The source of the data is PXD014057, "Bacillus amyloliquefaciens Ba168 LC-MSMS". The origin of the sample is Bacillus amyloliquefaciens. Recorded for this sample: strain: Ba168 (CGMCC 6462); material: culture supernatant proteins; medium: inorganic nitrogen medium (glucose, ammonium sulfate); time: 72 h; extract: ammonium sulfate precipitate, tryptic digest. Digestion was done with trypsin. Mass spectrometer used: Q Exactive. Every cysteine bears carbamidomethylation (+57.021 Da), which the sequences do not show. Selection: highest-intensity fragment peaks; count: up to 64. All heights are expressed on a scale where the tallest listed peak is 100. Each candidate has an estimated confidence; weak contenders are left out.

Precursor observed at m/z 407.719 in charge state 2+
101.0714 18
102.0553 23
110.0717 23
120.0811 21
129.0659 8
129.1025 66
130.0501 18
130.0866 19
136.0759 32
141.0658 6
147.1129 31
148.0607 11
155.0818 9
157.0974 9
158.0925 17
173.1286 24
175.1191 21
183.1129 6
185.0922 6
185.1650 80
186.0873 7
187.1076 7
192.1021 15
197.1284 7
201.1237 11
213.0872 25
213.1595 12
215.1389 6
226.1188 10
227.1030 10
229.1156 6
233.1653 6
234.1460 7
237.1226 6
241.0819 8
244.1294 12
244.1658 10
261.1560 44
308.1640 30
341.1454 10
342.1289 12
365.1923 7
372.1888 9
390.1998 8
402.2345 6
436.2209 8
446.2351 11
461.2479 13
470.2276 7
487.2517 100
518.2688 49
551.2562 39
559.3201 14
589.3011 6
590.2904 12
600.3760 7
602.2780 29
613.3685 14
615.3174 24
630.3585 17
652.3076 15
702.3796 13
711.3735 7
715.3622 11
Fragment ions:
| m/z | ion |
|---|---|
| 147.1129 | y1 +K |
| 261.1560 | y2 +N |
| 390.1998 | y3 +E |
| 487.2517 | y4 +P |
| 244.1294 | y4^2+ |
| 602.2780 | y5 +D |
| 715.3622 | y6 +I |
| 213.1595 | b2 +VI |
| 129.1025 | y1-H2O |
| 130.0866 | y1-NH3 |
| 372.1888 | y3-H2O |
| 470.2276 | y4-NH3 |
| 185.1650 | a2 |
| 341.1454 | internal-PEN |
| 342.1289 | internal-DPE |
| 102.0553 | imm E |
Candidates, best first:
* VIDPENK (confidence 99%)
Modified residues: none; Chemical formula: C35H59N9O13; Backbone bonds with an ion: 6 of 6; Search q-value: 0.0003; Source protein: Arginine--tRNA ligase (argS, A0AAP7N7A6); Position in protein: 518-524; Taxon: Bacillus amyloliquefaciens; Order taken from the database: none